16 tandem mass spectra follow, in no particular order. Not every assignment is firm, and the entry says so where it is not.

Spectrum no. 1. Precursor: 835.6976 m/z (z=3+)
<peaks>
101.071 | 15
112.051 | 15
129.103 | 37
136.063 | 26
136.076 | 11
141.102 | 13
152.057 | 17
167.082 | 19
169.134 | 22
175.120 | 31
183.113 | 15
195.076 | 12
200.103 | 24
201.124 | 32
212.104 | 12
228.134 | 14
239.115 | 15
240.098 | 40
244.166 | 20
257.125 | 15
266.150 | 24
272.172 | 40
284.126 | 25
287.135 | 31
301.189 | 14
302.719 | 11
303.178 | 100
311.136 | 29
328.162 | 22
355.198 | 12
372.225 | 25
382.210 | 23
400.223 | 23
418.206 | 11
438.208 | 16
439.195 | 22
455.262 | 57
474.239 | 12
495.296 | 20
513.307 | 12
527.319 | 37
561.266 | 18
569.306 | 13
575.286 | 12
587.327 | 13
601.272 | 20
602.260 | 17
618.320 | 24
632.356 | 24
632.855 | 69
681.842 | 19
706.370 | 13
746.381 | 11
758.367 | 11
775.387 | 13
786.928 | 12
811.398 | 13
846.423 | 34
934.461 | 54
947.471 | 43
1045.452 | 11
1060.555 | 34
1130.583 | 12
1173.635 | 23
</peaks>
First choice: QQAQYPS(+79.97)PDIS(+79.97)PVSTQSIDQR [firm, 99%]
Fragment matches: a1 at 101.071 | Imm-Y at 136.076 | y1 at 175.120 | b2-H2O at 239.115 | b2-NH3 at 240.098 | b2 at 257.125 | y4^2 at 266.150 | y2 at 303.178 | b3-NH3 at 311.136 | b3 at 328.162 | y3 at 418.206 | b4-H2O at 438.208 | b4-NH3 at 439.195 | b5-H2O at 601.272 | b5-NH3 at 602.260 | y5 at 618.320 | y6 at 746.381 | y8 at 934.461 | y10 at 1130.583

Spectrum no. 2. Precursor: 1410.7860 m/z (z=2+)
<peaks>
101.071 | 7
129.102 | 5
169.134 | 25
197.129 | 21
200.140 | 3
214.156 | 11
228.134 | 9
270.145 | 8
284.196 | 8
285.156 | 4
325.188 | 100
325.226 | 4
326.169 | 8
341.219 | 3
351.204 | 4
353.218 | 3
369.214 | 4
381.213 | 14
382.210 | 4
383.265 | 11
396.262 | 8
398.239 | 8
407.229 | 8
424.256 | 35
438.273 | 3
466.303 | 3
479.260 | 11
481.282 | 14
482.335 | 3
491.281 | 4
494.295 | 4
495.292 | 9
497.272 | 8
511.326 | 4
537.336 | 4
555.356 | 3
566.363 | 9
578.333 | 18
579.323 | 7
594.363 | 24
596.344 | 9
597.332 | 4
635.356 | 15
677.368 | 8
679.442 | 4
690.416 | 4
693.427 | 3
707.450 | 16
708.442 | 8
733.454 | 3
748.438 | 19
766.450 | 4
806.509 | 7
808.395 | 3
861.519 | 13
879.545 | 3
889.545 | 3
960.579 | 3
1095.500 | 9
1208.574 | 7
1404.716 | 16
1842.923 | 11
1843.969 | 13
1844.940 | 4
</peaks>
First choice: TAPVQVGLLVPDLIPVISEAMWDTKK [good, 90%]
Fragment matches: Imm-Q at 101.071 | y1-H2O at 129.102 | b3 at 270.145 | internal GLL at 284.196 | internal QVG at 285.156 | internal PVQ at 325.188 | internal PDL at 326.169 | a4 at 341.219 | b4-H2O at 351.204 | b4 at 369.214 | internal VGLL at 383.265 | internal QVGL at 398.239 | internal PVQV at 424.256 | b5-H2O at 479.260 | y4 at 491.281 | b5 at 497.272 | b6-H2O at 578.333 | b6-NH3 at 579.323 | internal PVQVGL at 594.363 | b6 at 596.344 | b7-H2O at 635.356 | y5 at 677.368 | b8-H2O at 748.438 | b8 at 766.450 | y6 at 808.395 | b9-H2O at 861.519 | b9 at 879.545 | b10-H2O at 960.579 | y9 at 1095.500 | y10 at 1208.574 | y12 at 1404.716

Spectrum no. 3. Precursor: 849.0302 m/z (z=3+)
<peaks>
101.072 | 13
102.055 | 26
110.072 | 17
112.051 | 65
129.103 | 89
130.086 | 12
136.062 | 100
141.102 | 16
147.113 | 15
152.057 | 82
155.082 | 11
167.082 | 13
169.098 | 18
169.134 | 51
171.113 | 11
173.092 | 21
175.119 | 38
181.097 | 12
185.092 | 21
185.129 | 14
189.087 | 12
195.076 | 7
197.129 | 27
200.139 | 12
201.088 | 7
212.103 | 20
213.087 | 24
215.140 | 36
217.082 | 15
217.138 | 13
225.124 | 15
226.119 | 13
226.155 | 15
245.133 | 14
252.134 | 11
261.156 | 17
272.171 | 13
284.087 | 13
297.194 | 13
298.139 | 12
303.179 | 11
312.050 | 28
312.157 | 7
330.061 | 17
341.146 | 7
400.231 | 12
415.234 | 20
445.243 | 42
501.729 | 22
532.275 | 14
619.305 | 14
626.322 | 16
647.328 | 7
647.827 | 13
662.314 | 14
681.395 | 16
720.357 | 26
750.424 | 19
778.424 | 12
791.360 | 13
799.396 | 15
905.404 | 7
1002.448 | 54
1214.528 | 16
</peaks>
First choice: ELEGDEAGTGTPVDTSS(+79.97)VTSSPSNK [speculative, 30%]; alternatively ELEGDEAGTGTPVDTS(+79.97)SVTSSPSNK [speculative, 30%]; alternatively ELEGDEAGTGTPVDT(+79.97)SSVTSSPSNK [speculative, 15%]; alternatively ELEGDEAGTGT(+79.97)PVDTSSVTSSPSNK [speculative, 10%]
Same sequence; the site is what is uncertain.
Fragment matches for the leading candidate: a1 at 102.055 | y1-H2O at 129.103 | y1-NH3 at 130.086 | y1 at 147.113 | a2 at 215.140 | b2-H2O at 225.124 | y2 at 261.156 | y4 at 445.243 | y5 at 532.275 | y6 at 619.305 | y7 at 720.357

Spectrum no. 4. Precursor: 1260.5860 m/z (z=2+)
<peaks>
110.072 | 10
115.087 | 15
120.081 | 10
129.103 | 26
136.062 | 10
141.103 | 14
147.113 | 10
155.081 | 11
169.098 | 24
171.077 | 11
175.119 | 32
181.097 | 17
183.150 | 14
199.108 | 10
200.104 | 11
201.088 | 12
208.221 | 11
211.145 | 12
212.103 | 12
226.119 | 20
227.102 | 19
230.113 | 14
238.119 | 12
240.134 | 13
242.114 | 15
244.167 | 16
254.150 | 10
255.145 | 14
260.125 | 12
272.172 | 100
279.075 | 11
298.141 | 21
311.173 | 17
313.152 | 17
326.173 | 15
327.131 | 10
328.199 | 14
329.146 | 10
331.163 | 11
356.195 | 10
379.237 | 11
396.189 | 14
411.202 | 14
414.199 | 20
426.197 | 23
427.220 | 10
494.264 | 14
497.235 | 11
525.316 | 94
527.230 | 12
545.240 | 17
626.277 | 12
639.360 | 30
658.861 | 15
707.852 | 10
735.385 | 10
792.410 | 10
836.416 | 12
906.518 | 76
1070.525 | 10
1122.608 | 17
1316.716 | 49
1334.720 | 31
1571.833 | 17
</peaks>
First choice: TSAATMSSNPGTPPFS(+79.97)PGLNPGVPR [good, 90%]
Fragment matches: Imm-F at 120.081 | internal PG at 155.081 | b2-H2O at 171.077 | y1 at 175.119 | internal TP-H2O at 181.097 | internal TP at 199.108 | internal NP at 212.103 | internal SAA at 230.113 | b3-H2O at 242.114 | internal PGV at 254.150 | y2-NH3 at 255.145 | b3 at 260.125 | y2 at 272.172 | b4-H2O at 313.152 | b4 at 331.163 | b5-H2O at 414.199 | y5 at 525.316 | b6-H2O at 545.240 | y6 at 639.360 | y13-H3PO4^2 at 658.861 | y13^2 at 707.852 | y9 at 906.518 | y11-H3PO4 at 1122.608 | y13-H3PO4 at 1316.716 | y16-H3PO4 at 1571.833

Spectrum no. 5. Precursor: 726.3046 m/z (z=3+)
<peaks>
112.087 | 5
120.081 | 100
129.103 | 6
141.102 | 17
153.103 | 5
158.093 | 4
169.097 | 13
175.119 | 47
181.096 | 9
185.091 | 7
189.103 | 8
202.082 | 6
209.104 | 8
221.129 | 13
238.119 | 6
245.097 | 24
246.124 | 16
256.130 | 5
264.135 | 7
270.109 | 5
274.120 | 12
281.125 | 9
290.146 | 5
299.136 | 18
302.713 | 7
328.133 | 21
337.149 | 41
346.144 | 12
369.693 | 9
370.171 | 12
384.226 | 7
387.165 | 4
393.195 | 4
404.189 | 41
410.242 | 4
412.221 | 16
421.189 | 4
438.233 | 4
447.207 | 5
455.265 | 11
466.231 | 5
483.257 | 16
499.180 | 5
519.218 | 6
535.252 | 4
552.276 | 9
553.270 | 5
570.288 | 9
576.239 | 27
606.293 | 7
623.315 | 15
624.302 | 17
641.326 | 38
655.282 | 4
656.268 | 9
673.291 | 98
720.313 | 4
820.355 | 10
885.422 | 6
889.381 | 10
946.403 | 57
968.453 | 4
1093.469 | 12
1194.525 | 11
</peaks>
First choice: APSNISAPM(+15.99)TFGS(+79.97)FPGDNDR [firm, 99%]
Fragment matches: Imm-R-NH3 at 112.087 | Imm-F at 120.081 | a2 at 141.102 | y1-NH3 at 158.093 | b2 at 169.097 | y1 at 175.119 | internal PS at 185.091 | internal SN at 202.082 | b3-H2O at 238.119 | internal PM(+15.99) at 245.097 | b3 at 256.130 | internal PGD at 270.109 | internal PSN-H2O at 281.125 | y2 at 290.146 | internal PSN at 299.136 | internal PM(+15.99)T-H2O at 328.133 | y6^2 at 337.149 | internal PM(+15.99)T at 346.144 | b4 at 370.171 | y3-NH3 at 387.165 | y3 at 404.189 | internal PSNI at 412.221 | a5 at 455.265 | b5-NH3 at 466.231 | b5 at 483.257 | internal PGDND at 499.180 | y4 at 519.218 | b6-H2O at 552.276 | b6 at 570.288 | y5 at 576.239 | b7-H2O at 623.315 | b7-NH3 at 624.302 | b7 at 641.326 | y6-H2O at 655.282 | y6-NH3 at 656.268 | y6 at 673.291 | y7 at 820.355 | b9 at 885.422 | y8-H3PO4 at 889.381 | y9-H3PO4 at 946.403 | b10-H2O at 968.453 | y10-H3PO4 at 1093.469 | y11-H3PO4 at 1194.525

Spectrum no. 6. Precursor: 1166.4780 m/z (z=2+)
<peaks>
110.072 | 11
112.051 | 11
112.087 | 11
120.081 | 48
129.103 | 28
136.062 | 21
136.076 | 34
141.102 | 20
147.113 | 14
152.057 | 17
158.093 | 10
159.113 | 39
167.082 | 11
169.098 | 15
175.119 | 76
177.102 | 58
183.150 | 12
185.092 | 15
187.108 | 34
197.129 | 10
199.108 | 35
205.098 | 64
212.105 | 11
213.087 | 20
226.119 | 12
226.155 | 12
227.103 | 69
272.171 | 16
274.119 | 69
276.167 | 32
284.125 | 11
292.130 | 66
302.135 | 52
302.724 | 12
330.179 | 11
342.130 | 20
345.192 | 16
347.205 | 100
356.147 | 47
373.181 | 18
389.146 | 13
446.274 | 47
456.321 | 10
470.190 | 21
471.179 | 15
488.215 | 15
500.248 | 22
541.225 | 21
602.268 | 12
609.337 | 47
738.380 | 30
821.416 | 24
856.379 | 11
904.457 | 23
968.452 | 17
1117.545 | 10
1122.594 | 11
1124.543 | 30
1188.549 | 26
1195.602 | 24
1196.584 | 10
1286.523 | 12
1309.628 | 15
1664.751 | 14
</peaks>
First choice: GFSVDPEENAGYM(+15.99)T(+79.97)EYVATR [firm, 99%]
Fragment matches: Imm-R-NH3 at 112.087 | Imm-F at 120.081 | Imm-Y at 136.076 | y1-NH3 at 158.093 | internal SV-CO at 159.113 | internal SV-H2O at 169.098 | y1 at 175.119 | a2 at 177.102 | internal DP-CO at 185.092 | internal SV at 187.108 | internal PE-CO at 199.108 | b2 at 205.098 | internal DP at 213.087 | internal PE at 227.103 | b3-H2O at 274.119 | y2 at 276.167 | internal SVD-H2O at 284.125 | b3 at 292.130 | internal SVD at 302.135 | y3-NH3 at 330.179 | internal DPE at 342.130 | y3 at 347.205 | internal PEE at 356.147 | y4 at 446.274 | internal PEEN at 470.190 | b5-H2O at 488.215 | internal PEENA at 541.225 | y5 at 609.337 | y6 at 738.380 | y7-H3PO4 at 821.416 | y8-H3PO4 at 968.452 | y10-H3PO4 at 1188.549 | y10 at 1286.523

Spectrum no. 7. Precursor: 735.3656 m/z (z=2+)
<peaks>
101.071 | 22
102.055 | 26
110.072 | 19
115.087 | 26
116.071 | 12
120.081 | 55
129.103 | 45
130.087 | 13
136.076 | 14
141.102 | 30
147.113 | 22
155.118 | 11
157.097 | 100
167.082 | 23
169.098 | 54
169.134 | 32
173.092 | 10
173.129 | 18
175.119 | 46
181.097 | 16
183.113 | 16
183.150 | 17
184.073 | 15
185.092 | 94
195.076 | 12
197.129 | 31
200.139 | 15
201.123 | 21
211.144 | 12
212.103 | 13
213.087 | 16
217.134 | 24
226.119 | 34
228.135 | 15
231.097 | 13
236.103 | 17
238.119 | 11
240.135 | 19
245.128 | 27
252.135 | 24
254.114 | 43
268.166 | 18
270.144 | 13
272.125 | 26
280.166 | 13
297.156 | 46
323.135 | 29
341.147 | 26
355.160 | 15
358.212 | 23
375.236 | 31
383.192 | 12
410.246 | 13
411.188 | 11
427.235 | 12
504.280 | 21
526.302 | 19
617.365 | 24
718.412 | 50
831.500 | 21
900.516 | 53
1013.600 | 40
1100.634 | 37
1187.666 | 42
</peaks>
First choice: SPSSLS(+79.97)LTLESLR [firm, 99%]
Fragment matches: Imm-E at 102.055 | a2 at 157.097 | b2-H2O at 167.082 | internal SL-CO at 173.129 | y1 at 175.119 | internal SL-H2O at 183.113 | b2 at 185.092 | internal SL at 201.123 | b3-H2O at 254.114 | b3 at 272.125 | b4-H2O at 341.147 | y3-NH3 at 358.212 | y3 at 375.236 | y4 at 504.280 | y5 at 617.365 | y6 at 718.412 | y7 at 831.500 | y8-H3PO4 at 900.516 | y9-H3PO4 at 1013.600 | y10-H3PO4 at 1100.634 | y11-H3PO4 at 1187.666

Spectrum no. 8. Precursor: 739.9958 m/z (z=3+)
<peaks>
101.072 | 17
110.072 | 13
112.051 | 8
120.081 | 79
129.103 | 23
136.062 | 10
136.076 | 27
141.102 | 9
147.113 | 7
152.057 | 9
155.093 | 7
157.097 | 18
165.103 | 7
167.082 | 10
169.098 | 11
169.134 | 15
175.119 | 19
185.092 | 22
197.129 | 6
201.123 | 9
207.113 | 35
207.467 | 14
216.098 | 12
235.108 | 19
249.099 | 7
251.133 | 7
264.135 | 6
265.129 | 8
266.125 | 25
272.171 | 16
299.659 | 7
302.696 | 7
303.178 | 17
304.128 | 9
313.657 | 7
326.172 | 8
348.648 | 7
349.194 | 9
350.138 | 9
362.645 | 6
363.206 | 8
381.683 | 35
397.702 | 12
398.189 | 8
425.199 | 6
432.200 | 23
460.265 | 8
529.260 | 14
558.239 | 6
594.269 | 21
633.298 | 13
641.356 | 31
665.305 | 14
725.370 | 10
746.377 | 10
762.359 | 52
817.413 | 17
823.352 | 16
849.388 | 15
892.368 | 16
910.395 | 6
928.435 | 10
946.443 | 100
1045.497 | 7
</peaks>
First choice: HQPS(+79.97)PPVSFSQPSPAGSMGSR [firm, 99%]
Fragment matches: Imm-Q at 101.072 | Imm-H at 110.072 | Imm-F at 120.081 | internal PA-CO at 141.102 | internal PS-CO at 157.097 | internal PS-H2O at 167.082 | internal PA at 169.098 | internal PV-CO at 169.134 | y1 at 175.119 | internal PS at 185.092 | internal PV at 197.129 | internal SF-CO at 207.113 | internal SQ at 216.098 | internal SF at 235.108 | b2-NH3 at 249.099 | b5-H3PO4^2 at 265.129 | b2 at 266.125 | b6-H3PO4^2 at 313.657 | b6^2 at 362.645 | y8^2 at 381.683 | y9^2 at 425.199 | b4-H3PO4 at 432.200 | y6 at 594.269 | y7 at 665.305 | b7-H3PO4 at 725.370 | y8 at 762.359 | b7 at 823.352 | y9 at 849.388 | b8-H2O at 892.368 | y10-H2O at 928.435 | y10 at 946.443

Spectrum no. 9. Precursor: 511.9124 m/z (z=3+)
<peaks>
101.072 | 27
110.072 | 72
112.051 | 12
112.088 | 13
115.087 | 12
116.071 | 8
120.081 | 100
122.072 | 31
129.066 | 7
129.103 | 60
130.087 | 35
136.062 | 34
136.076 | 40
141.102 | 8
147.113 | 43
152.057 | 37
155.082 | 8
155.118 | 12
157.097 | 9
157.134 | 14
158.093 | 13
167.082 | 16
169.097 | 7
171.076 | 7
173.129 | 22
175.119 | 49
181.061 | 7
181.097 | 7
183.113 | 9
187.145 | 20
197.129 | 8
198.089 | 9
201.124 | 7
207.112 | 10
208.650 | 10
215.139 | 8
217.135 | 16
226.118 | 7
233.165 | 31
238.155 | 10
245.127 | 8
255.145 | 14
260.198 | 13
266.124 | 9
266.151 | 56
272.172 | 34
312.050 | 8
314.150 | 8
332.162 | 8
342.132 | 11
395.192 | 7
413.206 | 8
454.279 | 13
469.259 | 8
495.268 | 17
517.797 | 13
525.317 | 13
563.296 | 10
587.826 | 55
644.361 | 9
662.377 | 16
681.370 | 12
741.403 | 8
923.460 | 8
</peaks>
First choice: QS(+79.97)LTSFQHAGHLK [good, 90%]; alternatively QSLTS(+79.97)FQHAGHLK [speculative, 5%]
Same sequence; the site is what is uncertain.
Fragment matches for the leading candidate: a1 at 101.072 | Imm-H at 110.072 | Imm-F at 120.081 | y1-H2O at 129.103 | y1-NH3 at 130.087 | y1 at 147.113 | b2-H3PO4 at 198.089 | y2 at 260.198 | internal HAG at 266.124 | y4 at 454.279 | y8^2 at 469.259 | y5 at 525.317 | y10^2 at 563.296 | y6 at 662.377

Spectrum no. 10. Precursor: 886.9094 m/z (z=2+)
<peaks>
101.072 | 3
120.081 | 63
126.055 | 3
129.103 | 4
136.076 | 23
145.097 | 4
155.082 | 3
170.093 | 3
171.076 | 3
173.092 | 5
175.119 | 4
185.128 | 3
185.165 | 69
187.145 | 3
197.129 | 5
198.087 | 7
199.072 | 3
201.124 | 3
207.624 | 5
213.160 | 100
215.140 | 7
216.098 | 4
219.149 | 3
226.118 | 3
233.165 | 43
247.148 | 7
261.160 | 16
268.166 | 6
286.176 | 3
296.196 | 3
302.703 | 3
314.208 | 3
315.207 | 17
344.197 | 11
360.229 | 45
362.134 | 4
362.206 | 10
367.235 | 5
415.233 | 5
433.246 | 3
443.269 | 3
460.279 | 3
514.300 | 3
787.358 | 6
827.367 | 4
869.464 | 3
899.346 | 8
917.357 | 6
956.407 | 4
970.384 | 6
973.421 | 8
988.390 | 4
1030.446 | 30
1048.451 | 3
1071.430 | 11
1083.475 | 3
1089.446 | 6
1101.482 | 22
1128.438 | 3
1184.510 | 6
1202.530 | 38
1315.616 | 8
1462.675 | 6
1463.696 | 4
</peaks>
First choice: LVFITAGGEREGS(+79.97)EDI [good, 90%]
Fragment matches: Imm-F at 120.081 | internal TA-CO at 145.097 | internal TA-H2O at 155.082 | internal TA at 173.092 | a2 at 185.165 | internal IT-CO at 187.145 | internal IT-H2O at 197.129 | b2 at 213.160 | internal IT at 215.140 | internal FI-CO at 233.165 | internal FI at 261.160 | internal ITA-H2O at 268.166 | internal ITA at 286.176 | internal FIT-H2O at 344.197 | b3 at 360.229 | internal FIT at 362.206 | internal FITA at 433.246 | y7-H3PO4 at 787.358 | y9-H3PO4 at 973.421 | y10-H3PO4 at 1030.446 | y11-H3PO4 at 1101.482 | y10 at 1128.438 | y12-H3PO4 at 1202.530 | y13-H3PO4 at 1315.616 | y14-H3PO4 at 1462.675

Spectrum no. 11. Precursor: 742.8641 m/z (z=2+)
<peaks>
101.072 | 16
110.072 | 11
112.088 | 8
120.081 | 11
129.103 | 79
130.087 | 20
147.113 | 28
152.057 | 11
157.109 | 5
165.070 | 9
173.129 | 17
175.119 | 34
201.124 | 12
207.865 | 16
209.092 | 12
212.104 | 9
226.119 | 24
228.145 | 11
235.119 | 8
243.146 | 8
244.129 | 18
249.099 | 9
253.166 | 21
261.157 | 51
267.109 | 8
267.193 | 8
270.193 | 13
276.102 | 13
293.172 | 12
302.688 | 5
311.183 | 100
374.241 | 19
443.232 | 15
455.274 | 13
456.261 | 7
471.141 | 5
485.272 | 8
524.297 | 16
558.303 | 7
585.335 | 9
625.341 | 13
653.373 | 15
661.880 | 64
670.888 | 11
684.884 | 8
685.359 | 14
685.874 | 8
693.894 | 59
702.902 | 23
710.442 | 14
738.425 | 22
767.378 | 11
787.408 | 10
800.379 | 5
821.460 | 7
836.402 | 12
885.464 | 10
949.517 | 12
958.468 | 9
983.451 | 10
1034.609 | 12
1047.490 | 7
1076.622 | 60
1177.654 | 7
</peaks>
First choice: IRANS(+79.97)TIM(+15.99)QLNK [fair, 80%]; alternatively IRANST(+79.97)IM(+15.99)QLNK [speculative, 10%]
Same sequence; the site is what is uncertain.
Fragment matches for the leading candidate: Imm-Q at 101.072 | Imm-R-NH3 at 112.088 | y1-H2O at 129.103 | y1-NH3 at 130.087 | y1 at 147.113 | y2-H2O at 243.146 | y2-NH3 at 244.129 | b2-NH3 at 253.166 | y2 at 261.157 | b2 at 270.193 | y3 at 374.241 | b8-H3PO4^2 at 443.232 | b4 at 455.274 | y4-NH3 at 485.272 | b5-H3PO4 at 524.297 | y5-CH4SO at 585.335 | b6-H3PO4 at 625.341 | b7-H3PO4 at 738.425 | b7 at 836.402 | b8-H3PO4 at 885.464 | b8 at 983.451

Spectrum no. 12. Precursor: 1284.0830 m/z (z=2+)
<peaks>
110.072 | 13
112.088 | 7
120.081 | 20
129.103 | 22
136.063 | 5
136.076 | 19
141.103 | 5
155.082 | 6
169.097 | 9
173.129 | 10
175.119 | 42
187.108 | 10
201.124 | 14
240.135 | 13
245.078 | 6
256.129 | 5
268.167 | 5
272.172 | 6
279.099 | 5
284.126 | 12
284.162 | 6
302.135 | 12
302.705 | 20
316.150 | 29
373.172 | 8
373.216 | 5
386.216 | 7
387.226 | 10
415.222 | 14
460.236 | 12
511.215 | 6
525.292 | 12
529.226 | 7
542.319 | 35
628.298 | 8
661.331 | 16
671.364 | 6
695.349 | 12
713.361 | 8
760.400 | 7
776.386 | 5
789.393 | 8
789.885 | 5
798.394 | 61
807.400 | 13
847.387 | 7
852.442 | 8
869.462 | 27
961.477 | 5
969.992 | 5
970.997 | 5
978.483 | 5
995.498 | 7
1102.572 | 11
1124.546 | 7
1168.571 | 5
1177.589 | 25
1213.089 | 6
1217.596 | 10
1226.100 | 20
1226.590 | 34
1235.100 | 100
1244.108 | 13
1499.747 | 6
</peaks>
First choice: DSVASSVLDTLQEEGS(+79.97)PTEPNRR [good, 85%]; alternatively none of these [speculative, 15%]
Fragment matches: Imm-R-NH3 at 112.088 | internal SV-H2O at 169.097 | y1 at 175.119 | internal SV at 187.108 | b3-H2O at 284.126 | b3 at 302.135 | b4 at 373.172 | internal SSVL at 387.226 | internal SVLD at 415.222 | y4-NH3 at 525.292 | b6-H2O at 529.226 | y4 at 542.319 | b7-H2O at 628.298 | y5 at 671.364 | internal PTEPNR at 695.349 | y14-H3PO4^2 at 798.394 | y14^2 at 847.387 | y7-NH3 at 852.442 | y7 at 869.462 | y9-H3PO4 at 995.498 | y10-H3PO4 at 1124.546 | y22-H3PO4^2 at 1177.589 | y22^2 at 1226.590 | parent-H3PO4^2 at 1235.100

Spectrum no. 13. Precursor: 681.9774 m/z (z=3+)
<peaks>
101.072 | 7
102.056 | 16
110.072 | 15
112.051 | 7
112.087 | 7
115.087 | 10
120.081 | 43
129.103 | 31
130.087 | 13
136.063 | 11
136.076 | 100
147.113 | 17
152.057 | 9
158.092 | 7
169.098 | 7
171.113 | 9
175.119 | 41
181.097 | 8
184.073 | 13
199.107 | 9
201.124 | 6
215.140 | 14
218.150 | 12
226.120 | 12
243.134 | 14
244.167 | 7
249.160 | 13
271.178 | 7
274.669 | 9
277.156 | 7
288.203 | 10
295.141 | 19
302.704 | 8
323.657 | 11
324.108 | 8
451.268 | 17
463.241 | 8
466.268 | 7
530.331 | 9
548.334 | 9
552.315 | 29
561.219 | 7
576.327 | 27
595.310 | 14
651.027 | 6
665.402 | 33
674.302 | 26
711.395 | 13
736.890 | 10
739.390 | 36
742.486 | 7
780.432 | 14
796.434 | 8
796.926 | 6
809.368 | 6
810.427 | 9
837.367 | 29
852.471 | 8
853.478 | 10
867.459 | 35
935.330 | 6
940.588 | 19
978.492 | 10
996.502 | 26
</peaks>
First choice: S(+79.97)RPAS(+79.97)IYLESDLTYLR [firm, 98%]
Fragment matches: Imm-E at 102.056 | Imm-R-NH3 at 112.087 | Imm-Y at 136.076 | y1-NH3 at 158.092 | internal PA at 169.098 | y1 at 175.119 | internal LT at 215.140 | internal LE at 243.134 | internal IY-CO at 249.160 | y2-NH3 at 271.178 | internal IY at 277.156 | y2 at 288.203 | b2 at 324.108 | y3 at 451.268 | y4 at 552.315 | b5-H3PO4 at 561.219 | y5 at 665.402 | b6-H3PO4 at 674.302 | y6 at 780.432 | b7-H3PO4 at 837.367 | y7 at 867.459 | y8-H2O at 978.492 | y8 at 996.502

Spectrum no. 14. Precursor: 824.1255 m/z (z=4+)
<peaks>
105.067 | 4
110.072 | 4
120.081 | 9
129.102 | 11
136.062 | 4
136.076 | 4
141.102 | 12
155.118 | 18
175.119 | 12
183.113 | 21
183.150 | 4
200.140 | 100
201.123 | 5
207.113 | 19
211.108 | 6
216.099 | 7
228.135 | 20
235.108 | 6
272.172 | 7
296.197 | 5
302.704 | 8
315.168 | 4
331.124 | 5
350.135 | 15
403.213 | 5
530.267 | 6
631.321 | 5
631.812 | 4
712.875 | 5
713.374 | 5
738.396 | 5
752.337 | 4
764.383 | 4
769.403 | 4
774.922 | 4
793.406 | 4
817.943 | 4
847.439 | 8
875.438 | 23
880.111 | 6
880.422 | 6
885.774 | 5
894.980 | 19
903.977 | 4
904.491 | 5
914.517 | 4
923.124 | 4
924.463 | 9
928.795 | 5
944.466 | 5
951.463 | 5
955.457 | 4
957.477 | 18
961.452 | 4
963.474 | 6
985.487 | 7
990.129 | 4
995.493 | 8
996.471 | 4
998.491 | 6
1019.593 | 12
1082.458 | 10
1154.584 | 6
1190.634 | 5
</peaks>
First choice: NISQDYAYRES(+79.97)PGPLGGRPLS(+79.97)PFTGGPGSR [fair, 75%]; alternatively NISQDY(+79.97)AYRESPGPLGGRPLS(+79.97)PFTGGPGSR [speculative, 5%]; alternatively none of these [speculative, 20%]
Same sequence; the site is what is uncertain.
Fragment matches for the leading candidate: Imm-F at 120.081 | Imm-Y at 136.076 | y1 at 175.119 | internal IS-H2O at 183.113 | a2 at 200.140 | internal IS at 201.123 | internal YA-CO at 207.113 | b2-NH3 at 211.108 | internal SQ at 216.099 | b2 at 228.135 | internal YA at 235.108 | b3 at 315.168 | internal SQD at 331.124 | internal DYA at 350.135 | y6 at 530.267 | y7 at 631.321 | y15-H3PO4^2 at 712.875 | y15-H3PO4^2 iso1 at 713.374 | y17-H3PO4^2 at 817.943 | y9 at 875.438 | y19-H3PO4^2 at 894.980 | y10-H3PO4 at 944.466 | y12-H3PO4 at 1154.584

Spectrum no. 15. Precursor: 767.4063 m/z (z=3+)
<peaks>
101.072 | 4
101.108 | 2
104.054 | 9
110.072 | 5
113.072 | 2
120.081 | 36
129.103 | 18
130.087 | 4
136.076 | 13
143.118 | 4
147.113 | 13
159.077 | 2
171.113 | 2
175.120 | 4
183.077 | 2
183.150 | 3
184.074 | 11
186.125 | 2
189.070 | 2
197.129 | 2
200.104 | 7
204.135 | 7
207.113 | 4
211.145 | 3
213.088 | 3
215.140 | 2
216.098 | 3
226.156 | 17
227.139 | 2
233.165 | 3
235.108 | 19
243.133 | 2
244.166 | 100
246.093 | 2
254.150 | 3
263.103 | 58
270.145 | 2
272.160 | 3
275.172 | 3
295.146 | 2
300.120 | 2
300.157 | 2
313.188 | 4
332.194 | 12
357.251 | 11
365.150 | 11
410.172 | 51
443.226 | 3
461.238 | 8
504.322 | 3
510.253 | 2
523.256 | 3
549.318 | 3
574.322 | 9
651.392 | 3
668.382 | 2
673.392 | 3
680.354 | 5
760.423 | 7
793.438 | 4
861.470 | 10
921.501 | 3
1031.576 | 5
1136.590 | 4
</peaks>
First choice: no confident match

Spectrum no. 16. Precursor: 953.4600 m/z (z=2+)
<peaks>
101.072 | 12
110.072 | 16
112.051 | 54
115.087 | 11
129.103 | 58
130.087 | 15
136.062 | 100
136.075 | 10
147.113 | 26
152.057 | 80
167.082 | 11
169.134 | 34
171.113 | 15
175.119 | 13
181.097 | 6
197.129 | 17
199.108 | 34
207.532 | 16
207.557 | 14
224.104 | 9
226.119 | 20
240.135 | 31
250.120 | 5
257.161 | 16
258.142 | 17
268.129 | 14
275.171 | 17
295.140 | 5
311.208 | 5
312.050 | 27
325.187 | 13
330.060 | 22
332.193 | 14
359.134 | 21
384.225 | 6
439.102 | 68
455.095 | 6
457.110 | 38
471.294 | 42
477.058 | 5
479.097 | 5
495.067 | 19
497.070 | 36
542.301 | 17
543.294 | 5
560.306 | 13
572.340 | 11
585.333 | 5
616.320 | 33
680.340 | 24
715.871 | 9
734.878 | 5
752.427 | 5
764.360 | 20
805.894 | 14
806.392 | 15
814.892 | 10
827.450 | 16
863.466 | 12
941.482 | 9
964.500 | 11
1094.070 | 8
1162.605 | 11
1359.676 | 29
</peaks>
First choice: no confident match

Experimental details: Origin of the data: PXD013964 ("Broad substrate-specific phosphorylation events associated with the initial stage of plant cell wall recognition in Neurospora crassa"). Species of origin: Neurospora crassa. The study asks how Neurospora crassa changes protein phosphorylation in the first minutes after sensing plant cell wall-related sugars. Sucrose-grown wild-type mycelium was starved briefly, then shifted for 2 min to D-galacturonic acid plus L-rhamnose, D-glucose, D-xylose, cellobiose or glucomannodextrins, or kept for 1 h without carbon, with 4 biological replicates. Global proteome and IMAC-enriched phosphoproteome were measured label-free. Digestion: trypsin. Measurements were performed with Q Exactive as the instrument.